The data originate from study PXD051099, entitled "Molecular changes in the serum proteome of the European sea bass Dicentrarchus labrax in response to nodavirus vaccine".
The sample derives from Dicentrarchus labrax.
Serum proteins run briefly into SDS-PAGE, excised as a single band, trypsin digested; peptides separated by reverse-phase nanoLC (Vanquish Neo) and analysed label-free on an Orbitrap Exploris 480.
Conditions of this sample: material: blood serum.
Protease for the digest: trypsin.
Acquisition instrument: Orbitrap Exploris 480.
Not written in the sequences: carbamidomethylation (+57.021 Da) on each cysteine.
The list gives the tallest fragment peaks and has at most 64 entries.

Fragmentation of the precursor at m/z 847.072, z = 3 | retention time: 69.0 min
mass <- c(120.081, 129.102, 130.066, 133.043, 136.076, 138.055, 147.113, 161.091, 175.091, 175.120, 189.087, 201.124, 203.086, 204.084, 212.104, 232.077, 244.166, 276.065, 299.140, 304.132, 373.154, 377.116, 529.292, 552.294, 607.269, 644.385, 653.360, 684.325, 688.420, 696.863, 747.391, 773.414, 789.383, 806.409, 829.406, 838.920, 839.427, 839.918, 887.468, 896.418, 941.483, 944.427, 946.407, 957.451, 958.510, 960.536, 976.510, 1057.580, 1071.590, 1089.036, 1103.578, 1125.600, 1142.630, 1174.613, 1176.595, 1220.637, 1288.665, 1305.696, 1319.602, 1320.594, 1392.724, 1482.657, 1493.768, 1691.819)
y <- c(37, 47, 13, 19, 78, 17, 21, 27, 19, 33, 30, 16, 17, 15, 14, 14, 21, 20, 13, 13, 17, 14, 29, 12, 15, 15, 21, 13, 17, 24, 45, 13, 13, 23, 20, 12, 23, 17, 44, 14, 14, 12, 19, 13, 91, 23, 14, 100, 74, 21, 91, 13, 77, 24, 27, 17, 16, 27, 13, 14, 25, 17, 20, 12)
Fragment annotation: 175.120 [y1], 688.420 [y5], 960.536 [y8], 1057.580 [y9], 529.292 [y9 2+], 1220.637 [y10], 1089.036 [y19 2+], 189.087 [b2], 1482.657 [b14], 161.091 [a2], 120.081 [Imm-F], 133.043 [Imm-C(cam)], 136.076 [Imm-Y]
Match: TSSSPVSCHATGFYPNSATLIWR
Confidence: 90%
Not ruled out: none in contention
PTMs: only the fixed ones
Molecular formula: C112H167N31O35S
Calculated mass: 2538.1962 Da
Bond coverage: 7 of 22
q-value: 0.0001
Stretches of unproven order: T1-S2, P5-F13, N16-A18, T19-W22